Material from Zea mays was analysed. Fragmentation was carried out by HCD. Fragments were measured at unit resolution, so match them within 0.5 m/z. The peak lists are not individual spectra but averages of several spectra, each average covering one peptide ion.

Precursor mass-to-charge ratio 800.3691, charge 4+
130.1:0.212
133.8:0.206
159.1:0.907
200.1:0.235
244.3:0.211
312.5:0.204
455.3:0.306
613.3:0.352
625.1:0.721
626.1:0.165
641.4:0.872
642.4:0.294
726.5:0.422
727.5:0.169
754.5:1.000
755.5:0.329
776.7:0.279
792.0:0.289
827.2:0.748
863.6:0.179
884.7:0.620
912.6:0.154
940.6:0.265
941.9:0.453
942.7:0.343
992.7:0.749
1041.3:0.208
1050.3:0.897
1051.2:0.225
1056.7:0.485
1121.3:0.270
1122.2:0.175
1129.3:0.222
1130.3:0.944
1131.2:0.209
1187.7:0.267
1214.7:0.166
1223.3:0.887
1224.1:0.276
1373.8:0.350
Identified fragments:
y7 863.6
y10^2+ +NRD 625.1
y13^2+ +STD 776.7
y14^2+ +T 827.2
y15^2+ +D 884.7
y16^2+ +D 941.9
y17^2+ +T 992.7
y18^2+ +D 1050.3
y19^2+ +C(cam) 1130.3
y20^2+ +W 1223.3
b2 +RS 244.3
b4 +PN 455.3
b5 +W 641.4
b6 +I 754.5
b7 +W 940.6
y18-H2O^2+ 1041.3
y19-H2O^2+ 1121.3
b5-H2O^2+ 312.5
a7 912.6
a9 1187.7
Imm-W 159.1
b5 isotope 642.4
b6 isotope 755.5
Sequences that fit:
1. RSPNWIWC(cam)DTDDTSTDNRDTLFEVVR: firm
Mods: carbamidomethylation on C8
Formula: C136H204N40O48S
Bonds covered: 13 of 25